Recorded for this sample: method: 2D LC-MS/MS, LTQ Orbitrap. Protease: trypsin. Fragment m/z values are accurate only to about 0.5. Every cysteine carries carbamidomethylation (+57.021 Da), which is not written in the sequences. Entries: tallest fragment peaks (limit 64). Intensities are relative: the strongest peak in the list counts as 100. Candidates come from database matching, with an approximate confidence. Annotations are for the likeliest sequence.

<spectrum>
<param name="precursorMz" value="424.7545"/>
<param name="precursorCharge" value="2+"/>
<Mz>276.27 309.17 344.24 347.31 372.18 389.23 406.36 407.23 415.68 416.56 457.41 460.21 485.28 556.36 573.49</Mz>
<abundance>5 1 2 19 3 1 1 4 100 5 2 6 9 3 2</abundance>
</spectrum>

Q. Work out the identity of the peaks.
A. 347.31 = y(3), 372.18 = b(3)-NH3, 485.28 = b(4)-NH3, 415.68 = prec-H2O(2+)

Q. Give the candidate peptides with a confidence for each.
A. QFIIATR (high)

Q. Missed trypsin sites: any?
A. Zero.

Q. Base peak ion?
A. m/z 415.68 is labelled prec-H2O(2+), which refers to the whole peptide after loss of water.